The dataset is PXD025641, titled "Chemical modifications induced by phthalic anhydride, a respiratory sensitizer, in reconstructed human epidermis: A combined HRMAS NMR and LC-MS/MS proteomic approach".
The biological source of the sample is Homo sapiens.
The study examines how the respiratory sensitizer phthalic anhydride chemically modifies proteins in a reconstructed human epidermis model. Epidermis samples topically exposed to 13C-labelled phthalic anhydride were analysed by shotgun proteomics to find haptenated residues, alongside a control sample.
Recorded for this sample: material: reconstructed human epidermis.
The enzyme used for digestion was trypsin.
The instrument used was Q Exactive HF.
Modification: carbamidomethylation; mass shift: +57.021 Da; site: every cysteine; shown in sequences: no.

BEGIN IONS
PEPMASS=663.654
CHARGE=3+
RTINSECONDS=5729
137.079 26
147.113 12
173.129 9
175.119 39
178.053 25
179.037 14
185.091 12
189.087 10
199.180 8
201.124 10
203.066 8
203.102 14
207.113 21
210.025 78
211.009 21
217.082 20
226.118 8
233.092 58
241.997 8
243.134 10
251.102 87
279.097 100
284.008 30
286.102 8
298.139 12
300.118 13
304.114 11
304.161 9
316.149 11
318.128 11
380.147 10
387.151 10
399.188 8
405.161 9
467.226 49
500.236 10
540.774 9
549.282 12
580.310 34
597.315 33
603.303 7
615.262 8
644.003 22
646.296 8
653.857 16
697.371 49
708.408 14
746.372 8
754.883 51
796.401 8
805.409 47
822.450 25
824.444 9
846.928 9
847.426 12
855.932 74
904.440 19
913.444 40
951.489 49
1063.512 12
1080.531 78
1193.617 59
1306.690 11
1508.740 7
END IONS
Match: YDTTDSLLEENKIYER
Conf.: very strong
Alternative assignments: none
Modifications: none; Calculated monoisotopic mass: 1987.9375 Da; Cleavages seen: 15 of 15; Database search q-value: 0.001; Species: Homo sapiens
Assigned peaks: 175.119 is y1 | 304.161 is y2 | 467.226 is y3 | 580.310 is y4 | 708.408 is y5 | 822.450 is y6 | 951.489 is y7 | 1080.531 is y8 | 540.774 is y8(2+) | 1193.617 is y9 | 597.315 is y9(2+) | 1306.690 is y10 | 653.857 is y10(2+) | 697.371 is y11(2+) | 1508.740 is y12 | 754.883 is y12(2+) | 805.409 is y13(2+) | 855.932 is y14(2+) | 913.444 is y15(2+) | 279.097 is b2 | 380.147 is b3 | 1063.512 is y8-17 | 746.372 is y12-17(2+) | 796.401 is y13-18(2+) | 846.928 is y14-18(2+) | 847.426 is y14-17(2+) | 904.440 is y15-18(2+) | 251.102 is a2 | 173.129 is internal SL-28 | 185.091 is internal TT-18 | 189.087 is internal DT-28 | 201.124 is internal SL | 203.066 is internal DS | 203.102 is internal TT | 217.082 is internal DT | 243.134 is internal LE | 286.102 is internal TDS-18 | 298.139 is internal DSL-18 | 300.118 is internal DTT-18 | 304.114 is internal TDS | 316.149 is internal DSL | 318.128 is internal DTT | 405.161 is internal TTDS